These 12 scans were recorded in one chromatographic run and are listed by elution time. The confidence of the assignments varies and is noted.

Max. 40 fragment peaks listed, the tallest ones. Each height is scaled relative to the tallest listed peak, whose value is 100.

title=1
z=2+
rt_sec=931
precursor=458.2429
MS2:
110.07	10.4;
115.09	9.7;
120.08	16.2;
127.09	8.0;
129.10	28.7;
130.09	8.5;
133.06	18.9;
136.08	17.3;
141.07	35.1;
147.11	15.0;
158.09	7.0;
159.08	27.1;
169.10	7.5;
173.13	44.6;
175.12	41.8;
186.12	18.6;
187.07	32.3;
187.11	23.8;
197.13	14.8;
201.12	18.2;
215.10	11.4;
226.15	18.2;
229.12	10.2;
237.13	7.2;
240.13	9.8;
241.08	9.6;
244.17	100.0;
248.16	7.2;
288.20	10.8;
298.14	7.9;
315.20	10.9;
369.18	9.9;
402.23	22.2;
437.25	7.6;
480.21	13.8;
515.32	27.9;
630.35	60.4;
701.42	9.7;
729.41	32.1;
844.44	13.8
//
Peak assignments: 129.10 is y1-18 | 130.09 is y1-17 | 147.11 is y1 | 159.08 is a2 | 169.10 is int(AP) | 173.13 is int(IS-28) | 187.07 is b2 | 187.11 is int(N(+0.98)V-28) | 201.12 is int(IS) | 215.10 is int(N(+0.98)V) | 226.15 is y2-18 | 229.12 is int(DI) | 244.17 is y2 | 315.20 is y3 | 402.23 is y4 | 515.32 is y5 | 630.35 is y6 | 729.41 is y7 | 844.44 is y8
Potential peptides:
#1 AN(+0.98)VDISAPK 99%
Monoisotopic mass: 914.4709 Da
Cleavages seen: 8 of 8
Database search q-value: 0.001
Neutral mass: 914.471 Da

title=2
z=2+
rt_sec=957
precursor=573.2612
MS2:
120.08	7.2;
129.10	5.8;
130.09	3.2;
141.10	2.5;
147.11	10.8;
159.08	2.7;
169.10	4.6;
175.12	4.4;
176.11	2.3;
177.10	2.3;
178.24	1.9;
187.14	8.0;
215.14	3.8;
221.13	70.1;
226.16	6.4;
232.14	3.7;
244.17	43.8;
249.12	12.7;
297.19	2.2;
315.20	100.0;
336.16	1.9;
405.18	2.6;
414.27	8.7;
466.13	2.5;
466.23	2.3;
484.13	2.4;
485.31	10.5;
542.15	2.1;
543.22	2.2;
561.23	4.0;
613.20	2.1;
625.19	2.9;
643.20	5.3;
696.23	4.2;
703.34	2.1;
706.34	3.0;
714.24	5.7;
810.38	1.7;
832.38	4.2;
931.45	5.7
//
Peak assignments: 120.08 is imm(F) | 129.10 is y1-18 | 130.09 is y1-17 | 141.10 is int(AP-28) | 147.11 is y1 | 159.08 is int(SA) | 169.10 is int(AP) | 221.13 is a2 | 226.16 is y2-18 | 244.17 is y2 | 249.12 is b2 | 297.19 is y3-18 | 315.20 is y3 | 336.16 is b3 | 405.18 is b4-18 | 414.27 is y4 | 485.31 is y5 | 643.20 is b6-18 | 714.24 is b7-18
Potential peptides:
#1 TFSSC(+47.98)SAVAPK 90%
Monoisotopic mass: 1144.5070 Da
Cleavages seen: 7 of 10
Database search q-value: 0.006
Neutral mass: 1144.508 Da

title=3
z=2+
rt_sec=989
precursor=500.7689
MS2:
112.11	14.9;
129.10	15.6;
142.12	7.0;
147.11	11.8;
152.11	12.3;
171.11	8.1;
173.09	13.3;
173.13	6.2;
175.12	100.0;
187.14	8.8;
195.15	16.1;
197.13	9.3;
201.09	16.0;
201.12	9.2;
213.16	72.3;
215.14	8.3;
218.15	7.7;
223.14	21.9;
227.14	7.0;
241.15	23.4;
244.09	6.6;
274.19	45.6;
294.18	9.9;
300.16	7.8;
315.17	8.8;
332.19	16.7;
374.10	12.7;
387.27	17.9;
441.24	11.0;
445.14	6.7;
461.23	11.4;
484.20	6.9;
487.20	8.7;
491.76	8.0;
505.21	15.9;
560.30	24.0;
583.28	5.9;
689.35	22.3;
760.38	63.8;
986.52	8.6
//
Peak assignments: 112.11 is a1 | 129.10 is y1-18 | 147.11 is y1 | 173.09 is int(TA) | 201.09 is int(AE) | 201.12 is y2-17 | 213.16 is a2 | 218.15 is y2 | 223.14 is b2-18 | 241.15 is b2 | 244.09 is int(EN) | 294.18 is b3-18 | 300.16 is int(AEV) | 315.17 is y3-17 | 332.19 is y3 | 441.24 is b4 | 461.23 is y4 | 491.76 is parent-18^2+ | 560.30 is y5 | 689.35 is y6 | 760.38 is y7
Potential peptides:
#1 (+26.02)-LTAEVENAK 85%
#2 something else 15%
Monoisotopic mass: 999.5237 Da
Cleavages seen: 7 of 8
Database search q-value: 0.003
Neutral mass: 999.523 Da

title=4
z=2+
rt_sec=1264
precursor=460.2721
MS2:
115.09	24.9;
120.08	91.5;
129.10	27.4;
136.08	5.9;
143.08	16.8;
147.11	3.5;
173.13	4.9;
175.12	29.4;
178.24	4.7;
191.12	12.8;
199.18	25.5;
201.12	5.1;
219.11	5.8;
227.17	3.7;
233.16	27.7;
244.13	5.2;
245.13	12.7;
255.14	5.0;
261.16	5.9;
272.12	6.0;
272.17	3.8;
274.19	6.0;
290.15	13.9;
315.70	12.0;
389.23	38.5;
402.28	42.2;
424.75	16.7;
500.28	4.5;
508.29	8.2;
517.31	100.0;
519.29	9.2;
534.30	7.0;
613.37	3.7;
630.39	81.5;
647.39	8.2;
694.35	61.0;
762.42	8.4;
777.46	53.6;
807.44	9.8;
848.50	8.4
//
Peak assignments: 115.09 is a2 | 120.08 is imm(F) | 143.08 is b2 | 175.12 is y1 | 191.12 is int(AF-28) | 219.11 is int(AF) | 233.16 is int(FI-28) | 244.13 is int(DK) | 261.16 is int(FI) | 274.19 is y2 | 290.15 is b3 | 315.70 is y5^2+ | 389.23 is y6^2+ | 402.28 is y3 | 424.75 is y7^2+ | 500.28 is y4-17 | 517.31 is y4 | 613.37 is y5-17 | 630.39 is y5 | 777.46 is y6 | 848.50 is y7
Potential peptides:
#1 AAFIDKVR 99%
Monoisotopic mass: 918.5287 Da
Cleavages seen: 7 of 7
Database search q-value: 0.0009
Neutral mass: 918.530 Da
Termini: one end was not made by the enzyme

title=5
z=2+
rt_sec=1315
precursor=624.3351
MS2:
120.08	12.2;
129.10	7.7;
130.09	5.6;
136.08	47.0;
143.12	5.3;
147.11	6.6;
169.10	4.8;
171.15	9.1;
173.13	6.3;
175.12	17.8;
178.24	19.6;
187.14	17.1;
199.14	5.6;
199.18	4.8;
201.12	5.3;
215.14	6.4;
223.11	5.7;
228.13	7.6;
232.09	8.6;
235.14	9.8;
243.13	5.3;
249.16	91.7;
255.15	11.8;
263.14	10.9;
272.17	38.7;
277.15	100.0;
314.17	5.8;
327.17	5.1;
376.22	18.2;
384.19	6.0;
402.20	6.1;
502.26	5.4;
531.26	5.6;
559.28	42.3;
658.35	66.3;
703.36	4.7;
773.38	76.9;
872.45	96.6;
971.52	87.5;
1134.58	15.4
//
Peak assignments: 136.08 is imm(Y) | 171.15 is int(VV-28) | 175.12 is y1 | 199.14 is int(VV) | 235.14 is int(YV-28) | 249.16 is a2 | 255.15 is y2-17 | 263.14 is int(YV) | 272.17 is y2 | 277.15 is b2 | 314.17 is int(VVD) | 376.22 is b3 | 502.26 is y4 | 559.28 is y5 | 658.35 is y6 | 773.38 is y7 | 872.45 is y8 | 971.52 is y9 | 1134.58 is y10
Potential peptides:
#1 IYVVDVGSE(+14.02)PR 85%
#2 something else 15%
Monoisotopic mass: 1246.6558 Da
Cleavages seen: 9 of 10
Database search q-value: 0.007
Neutral mass: 1246.656 Da

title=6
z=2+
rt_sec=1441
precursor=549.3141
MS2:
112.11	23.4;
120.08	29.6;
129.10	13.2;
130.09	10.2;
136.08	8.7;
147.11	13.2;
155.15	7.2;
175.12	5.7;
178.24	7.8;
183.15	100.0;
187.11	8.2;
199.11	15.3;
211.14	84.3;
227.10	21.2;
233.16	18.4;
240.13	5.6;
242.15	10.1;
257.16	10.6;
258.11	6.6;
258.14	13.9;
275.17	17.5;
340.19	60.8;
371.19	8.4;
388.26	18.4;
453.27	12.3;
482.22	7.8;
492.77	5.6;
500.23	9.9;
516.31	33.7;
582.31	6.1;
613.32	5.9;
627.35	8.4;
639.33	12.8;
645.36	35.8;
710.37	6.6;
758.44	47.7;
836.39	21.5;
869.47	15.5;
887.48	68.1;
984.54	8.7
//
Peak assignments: no assignments
Potential peptides: no confident match
Neutral mass: 1096.614 Da

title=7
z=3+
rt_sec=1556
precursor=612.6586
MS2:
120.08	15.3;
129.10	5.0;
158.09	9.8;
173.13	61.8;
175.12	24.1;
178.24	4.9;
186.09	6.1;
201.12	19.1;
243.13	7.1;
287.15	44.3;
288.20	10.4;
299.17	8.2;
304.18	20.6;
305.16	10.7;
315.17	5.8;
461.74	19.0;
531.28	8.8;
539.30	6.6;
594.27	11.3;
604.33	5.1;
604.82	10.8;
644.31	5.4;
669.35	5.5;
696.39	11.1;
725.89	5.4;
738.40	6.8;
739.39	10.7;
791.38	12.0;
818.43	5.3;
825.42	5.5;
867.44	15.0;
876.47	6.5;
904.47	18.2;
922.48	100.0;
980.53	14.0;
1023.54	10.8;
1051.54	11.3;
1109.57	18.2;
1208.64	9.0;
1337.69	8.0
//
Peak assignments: 158.09 is y1-17 | 173.13 is a2 | 175.12 is y1 | 201.12 is b2 | 288.20 is y2 | 299.17 is int(NAL) | 315.17 is b3 | 539.30 is y4 | 604.82 is y10^2+ | 669.35 is y11^2+ | 725.89 is y12^2+ | 738.40 is y6 | 818.43 is y14^2+ | 867.44 is y7 | 980.53 is y8 | 1109.57 is y9 | 1208.64 is y10 | 1337.69 is y11
Potential peptides:
#1 TVNALEVELQ(+0.98)AQHNLR 50%
#2 TVNALEVELQAQ(+0.98)HNLR 40%
Too few site-determining ions to place the modification firmly.
Neutral mass: 1834.954 Da

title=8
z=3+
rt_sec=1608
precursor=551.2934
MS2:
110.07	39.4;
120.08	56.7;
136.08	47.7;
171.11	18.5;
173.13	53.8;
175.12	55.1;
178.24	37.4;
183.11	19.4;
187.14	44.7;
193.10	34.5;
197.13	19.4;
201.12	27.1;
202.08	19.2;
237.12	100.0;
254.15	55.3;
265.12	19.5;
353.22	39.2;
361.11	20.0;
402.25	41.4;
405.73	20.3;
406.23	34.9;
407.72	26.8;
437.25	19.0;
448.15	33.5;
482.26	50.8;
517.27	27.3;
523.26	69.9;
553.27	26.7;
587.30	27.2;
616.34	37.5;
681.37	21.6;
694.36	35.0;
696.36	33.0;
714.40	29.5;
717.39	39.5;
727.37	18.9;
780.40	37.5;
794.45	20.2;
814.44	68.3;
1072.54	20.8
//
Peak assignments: 175.12 is y1 | 237.12 is b2-17 | 254.15 is b2 | 353.22 is b3 | 402.25 is y3 | 407.72 is y7^2+ | 482.26 is b4 | 517.27 is y4 | 616.34 is y5 | 696.36 is b6 | 717.39 is y6 | 814.44 is y7
Potential peptides:
#1 (+26.02)-LNVEVDAAPTVDLNR 85%
#2 something else 15%
Monoisotopic mass: 1650.8577 Da
Cleavages seen: 10 of 14
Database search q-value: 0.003
Neutral mass: 1650.858 Da

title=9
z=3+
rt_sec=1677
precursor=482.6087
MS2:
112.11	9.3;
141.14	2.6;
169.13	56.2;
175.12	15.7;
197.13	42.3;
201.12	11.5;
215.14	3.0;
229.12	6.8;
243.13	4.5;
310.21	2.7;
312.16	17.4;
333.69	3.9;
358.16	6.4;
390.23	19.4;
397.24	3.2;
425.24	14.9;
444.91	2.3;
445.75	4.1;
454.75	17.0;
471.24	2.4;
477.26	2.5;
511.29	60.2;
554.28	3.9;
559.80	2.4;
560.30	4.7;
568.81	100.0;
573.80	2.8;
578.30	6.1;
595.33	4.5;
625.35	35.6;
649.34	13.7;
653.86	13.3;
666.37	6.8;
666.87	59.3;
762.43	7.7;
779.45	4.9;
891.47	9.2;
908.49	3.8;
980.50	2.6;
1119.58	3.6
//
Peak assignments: 112.11 is a1 | 169.13 is a2 | 175.12 is y1 | 197.13 is b2 | 201.12 is int(LD-28) | 215.14 is int(IE-28) | 229.12 is int(LD) | 243.13 is int(IE) | 310.21 is b3 | 333.69 is y5^2+ | 358.16 is int(DIE) | 390.23 is y6^2+ | 397.24 is a4 | 425.24 is b4 | 445.75 is y7-18^2+ | 454.75 is y7^2+ | 471.24 is int(LDIE) | 477.26 is y3-17 | 511.29 is y8^2+ | 559.80 is y9-18^2+ | 560.30 is y9-17^2+ | 568.81 is y9^2+ | 578.30 is y4-17 | 595.33 is y4 | 625.35 is y10^2+ | 649.34 is y5-17 | 653.86 is y11^2+ | 666.37 is y5 | 779.45 is y6 | 891.47 is y7-17 | 908.49 is y7 | 1119.58 is y9-17
Potential peptides:
#1 (+26.02)-LGLDIEIATYRR 85%
#2 something else 15%
Monoisotopic mass: 1444.8038 Da
Cleavages seen: 9 of 11
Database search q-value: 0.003
Neutral mass: 1444.804 Da

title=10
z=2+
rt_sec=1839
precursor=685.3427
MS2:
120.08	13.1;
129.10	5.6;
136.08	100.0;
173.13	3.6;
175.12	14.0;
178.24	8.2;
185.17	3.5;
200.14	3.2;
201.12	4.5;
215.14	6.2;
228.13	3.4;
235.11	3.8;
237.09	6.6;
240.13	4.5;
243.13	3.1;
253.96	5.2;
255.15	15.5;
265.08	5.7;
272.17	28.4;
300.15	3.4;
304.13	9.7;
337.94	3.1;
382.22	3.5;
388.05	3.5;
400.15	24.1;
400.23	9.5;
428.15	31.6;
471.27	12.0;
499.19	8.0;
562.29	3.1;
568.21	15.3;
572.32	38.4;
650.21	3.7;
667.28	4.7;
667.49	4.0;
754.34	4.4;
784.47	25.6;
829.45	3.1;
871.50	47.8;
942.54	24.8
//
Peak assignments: 136.08 is imm(Y) | 175.12 is y1 | 215.14 is int(LT) | 235.11 is int(YA) | 237.09 is a2 | 255.15 is y2-17 | 265.08 is b2 | 272.17 is y2 | 382.22 is y3-18 | 400.15 is a3 | 400.23 is y3 | 428.15 is b3 | 471.27 is y4 | 499.19 is b4 | 568.21 is b5-18 | 572.32 is y5 | 667.28 is b6-18 | 784.47 is y7 | 871.50 is y8 | 942.54 is y9
Potential peptides:
#1 C(+47.98)LYASVLTAQPR 85%
#2 something else 15%
Monoisotopic mass: 1368.6708 Da
Cleavages seen: 9 of 11
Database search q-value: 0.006
Neutral mass: 1368.671 Da

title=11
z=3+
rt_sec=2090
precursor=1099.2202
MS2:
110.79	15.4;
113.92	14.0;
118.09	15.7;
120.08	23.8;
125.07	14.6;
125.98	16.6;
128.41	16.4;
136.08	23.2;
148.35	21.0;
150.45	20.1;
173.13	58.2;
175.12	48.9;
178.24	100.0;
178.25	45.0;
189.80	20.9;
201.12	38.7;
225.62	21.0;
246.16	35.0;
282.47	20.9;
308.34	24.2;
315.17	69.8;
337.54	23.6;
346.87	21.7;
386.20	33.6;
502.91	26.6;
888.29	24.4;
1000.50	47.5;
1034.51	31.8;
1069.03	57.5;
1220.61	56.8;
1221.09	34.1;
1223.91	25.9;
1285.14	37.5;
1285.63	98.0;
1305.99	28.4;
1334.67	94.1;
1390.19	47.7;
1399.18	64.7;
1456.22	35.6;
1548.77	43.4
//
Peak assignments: 173.13 is a2 | 175.12 is y1 | 201.12 is b2 | 246.16 is y2 | 315.17 is b3 | 386.20 is b4 | 1034.51 is y9 | 1220.61 is y21^2+ | 1334.67 is y23^2+ | 1390.19 is y24-18^2+ | 1399.18 is y24^2+ | 1548.77 is b14
Potential peptides:
#1 TVNALEVELQAQHN(+0.98)LRDSLENTLTETEAR 65%
#2 TVNALEVELQAQ(+0.98)HNLRDSLENTLTETEAR 5%
#3 something else 30%
Too few site-determining ions to place the modification firmly.
Neutral mass: 3294.639 Da

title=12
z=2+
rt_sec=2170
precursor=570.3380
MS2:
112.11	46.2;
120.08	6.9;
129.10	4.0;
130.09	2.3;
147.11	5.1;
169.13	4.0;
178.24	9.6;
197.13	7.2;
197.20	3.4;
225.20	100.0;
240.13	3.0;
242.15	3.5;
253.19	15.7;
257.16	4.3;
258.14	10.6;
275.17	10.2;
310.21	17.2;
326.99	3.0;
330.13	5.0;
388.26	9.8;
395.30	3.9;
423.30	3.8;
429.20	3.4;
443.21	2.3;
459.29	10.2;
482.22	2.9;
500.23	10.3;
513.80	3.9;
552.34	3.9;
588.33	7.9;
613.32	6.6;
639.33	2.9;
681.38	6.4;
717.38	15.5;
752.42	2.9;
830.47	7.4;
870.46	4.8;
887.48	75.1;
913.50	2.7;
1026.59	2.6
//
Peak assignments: no assignments
Potential peptides: not identified
Neutral mass: 1138.661 Da

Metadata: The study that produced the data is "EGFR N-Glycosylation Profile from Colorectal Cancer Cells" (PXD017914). Sample origin: Homo sapiens. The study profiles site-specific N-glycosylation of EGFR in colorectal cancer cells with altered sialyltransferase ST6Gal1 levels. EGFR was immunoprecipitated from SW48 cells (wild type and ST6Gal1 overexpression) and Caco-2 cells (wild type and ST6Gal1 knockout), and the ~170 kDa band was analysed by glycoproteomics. Experimental condition: material: EGFR immunoprecipitate from colorectal cancer cells (in-gel digest); extract: EGFR immunoprecipitation, ~170 kDa gel band. Digestion protease: trypsin. Measured on Orbitrap Fusion (HCD).